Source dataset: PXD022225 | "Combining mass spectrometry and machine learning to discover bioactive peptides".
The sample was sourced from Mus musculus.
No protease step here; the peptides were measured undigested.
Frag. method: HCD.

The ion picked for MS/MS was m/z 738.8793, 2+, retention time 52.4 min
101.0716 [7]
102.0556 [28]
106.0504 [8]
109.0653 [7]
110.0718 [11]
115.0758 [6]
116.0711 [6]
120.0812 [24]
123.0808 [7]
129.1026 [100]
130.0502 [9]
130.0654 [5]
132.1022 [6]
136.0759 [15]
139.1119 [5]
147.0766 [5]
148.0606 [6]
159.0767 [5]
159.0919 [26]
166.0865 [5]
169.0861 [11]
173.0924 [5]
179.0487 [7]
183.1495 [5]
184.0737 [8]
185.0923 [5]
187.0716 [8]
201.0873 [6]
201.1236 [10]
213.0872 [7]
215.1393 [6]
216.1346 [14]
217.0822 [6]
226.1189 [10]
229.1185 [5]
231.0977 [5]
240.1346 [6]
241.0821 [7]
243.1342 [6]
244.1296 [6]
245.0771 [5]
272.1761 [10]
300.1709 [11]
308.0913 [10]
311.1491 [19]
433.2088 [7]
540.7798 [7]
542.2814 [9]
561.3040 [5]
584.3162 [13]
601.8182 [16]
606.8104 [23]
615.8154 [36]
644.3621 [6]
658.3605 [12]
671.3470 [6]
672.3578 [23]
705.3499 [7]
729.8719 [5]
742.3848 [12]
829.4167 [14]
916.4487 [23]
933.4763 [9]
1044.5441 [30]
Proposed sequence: (ac)-AGRSAVSASSKWLD
Confidence: 0.99
Chemical formula: C63H101N19O22
Precursor mass error: +4.9 ppm
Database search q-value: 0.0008
Protein: Cytochrome b-c1 complex subunit 7 (Uqcrb, Q9D855)
Residues: 2-15
Measured neutral mass: 1475.744 Da
Stretches of unproven order: A1-V6
Peak identities:
mz,ion
433.2088,y3
561.3040,y4
584.3162,b6
671.3470,b7
742.3848,b8
829.4167,b9
916.4487,b10
1044.5441,b11
615.8154,b12^2
672.3578,b13^2
229.1185,y2-H2O
606.8104,b12-H2O^2
729.8719,p-H2O^2
159.0919,Imm-W